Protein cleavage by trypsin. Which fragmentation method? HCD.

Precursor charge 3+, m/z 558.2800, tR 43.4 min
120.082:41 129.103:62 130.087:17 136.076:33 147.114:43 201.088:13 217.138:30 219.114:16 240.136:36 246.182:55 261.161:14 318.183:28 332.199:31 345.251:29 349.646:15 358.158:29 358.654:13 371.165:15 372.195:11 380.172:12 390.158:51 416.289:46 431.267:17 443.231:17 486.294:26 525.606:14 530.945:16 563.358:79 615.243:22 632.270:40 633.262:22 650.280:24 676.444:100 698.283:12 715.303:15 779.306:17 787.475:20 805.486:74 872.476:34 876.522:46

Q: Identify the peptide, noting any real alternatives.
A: EKYDNM(ox)AELFAVVK
Probability correct: 0.90

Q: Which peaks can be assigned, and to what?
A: 676.44 y6; 563.36 y5; 805.49 y7; 129.10 y1-H2O; 246.18 y2; 390.16 b6-H2O 2+; 876.52 y8; 416.29 y4; 147.11 y1; 120.08 F immonium; 632.27 b5-H2O; 240.14 b2-H2O; 136.08 Y immonium; 332.20 internal-LFA; 345.25 y3; 318.18 internal-FAV; 650.28 b5; 787.48 y7-H2O; 431.27 internal-LFAV; 130.09 y1-NH3; 779.31 b6-H2O; 219.11 internal-FA; 261.16 internal-LF; 201.09 internal-AE

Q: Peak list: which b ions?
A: b5.

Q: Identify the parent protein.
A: Vacuolar protein sorting-associated protein 28 homolog (VPS28, Q9UK41), residues 34 to 47.

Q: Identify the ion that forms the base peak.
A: At m/z 676.444 the ion is y6, which denotes the last 6 residues (LFAVVK), charge 1+.

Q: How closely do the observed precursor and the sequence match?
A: Calc. m/z 558.2799, error +0.2 ppm.